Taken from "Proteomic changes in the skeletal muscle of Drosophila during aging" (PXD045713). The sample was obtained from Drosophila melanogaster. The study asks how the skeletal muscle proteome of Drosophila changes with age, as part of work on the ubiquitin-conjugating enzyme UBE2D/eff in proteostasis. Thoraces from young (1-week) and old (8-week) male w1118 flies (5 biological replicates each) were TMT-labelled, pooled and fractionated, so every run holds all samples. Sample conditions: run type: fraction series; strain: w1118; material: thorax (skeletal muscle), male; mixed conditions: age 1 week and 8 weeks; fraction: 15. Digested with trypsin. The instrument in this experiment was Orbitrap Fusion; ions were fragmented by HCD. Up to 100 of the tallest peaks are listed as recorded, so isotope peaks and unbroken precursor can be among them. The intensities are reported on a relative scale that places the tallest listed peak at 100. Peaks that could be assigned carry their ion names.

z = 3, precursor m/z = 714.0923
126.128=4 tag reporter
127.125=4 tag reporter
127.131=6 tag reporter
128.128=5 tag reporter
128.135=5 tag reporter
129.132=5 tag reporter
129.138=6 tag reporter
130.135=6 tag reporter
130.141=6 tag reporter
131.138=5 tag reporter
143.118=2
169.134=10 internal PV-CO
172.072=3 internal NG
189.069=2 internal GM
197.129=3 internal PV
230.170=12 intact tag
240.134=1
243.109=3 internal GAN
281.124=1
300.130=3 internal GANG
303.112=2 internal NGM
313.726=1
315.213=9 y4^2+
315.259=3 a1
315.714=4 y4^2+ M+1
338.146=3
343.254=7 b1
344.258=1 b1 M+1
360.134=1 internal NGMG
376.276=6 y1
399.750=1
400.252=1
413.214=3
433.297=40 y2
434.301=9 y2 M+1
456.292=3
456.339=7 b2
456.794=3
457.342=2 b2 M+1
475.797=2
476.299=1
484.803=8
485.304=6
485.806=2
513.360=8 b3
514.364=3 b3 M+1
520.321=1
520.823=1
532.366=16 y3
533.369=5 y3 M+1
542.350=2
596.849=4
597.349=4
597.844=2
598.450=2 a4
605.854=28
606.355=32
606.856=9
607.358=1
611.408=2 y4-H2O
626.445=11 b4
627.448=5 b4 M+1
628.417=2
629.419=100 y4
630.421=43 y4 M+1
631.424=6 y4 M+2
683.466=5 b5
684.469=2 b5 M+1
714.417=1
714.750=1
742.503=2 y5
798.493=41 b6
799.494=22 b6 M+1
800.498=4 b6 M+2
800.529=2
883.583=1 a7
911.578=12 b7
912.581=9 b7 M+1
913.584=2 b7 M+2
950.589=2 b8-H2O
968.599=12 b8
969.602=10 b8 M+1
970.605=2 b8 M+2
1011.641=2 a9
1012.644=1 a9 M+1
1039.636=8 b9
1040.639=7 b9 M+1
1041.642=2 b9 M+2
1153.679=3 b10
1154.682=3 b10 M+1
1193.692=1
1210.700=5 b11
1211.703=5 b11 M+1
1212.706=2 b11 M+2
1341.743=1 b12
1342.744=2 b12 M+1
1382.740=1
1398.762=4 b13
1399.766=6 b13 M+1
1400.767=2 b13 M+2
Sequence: (tmt)-ILGLGDLGANGMGIPVGK(tmt) [99%]
Mods: a TMT 6/10/11-plex tag on the N-terminus and a TMT 6/10/11-plex tag on K18
Formula: C90[13C]8H168N22[15N]2O26S
Precursor error: +2.8 ppm
Explained intensity: 80%
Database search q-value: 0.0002
Order not fixed by the main ion series: none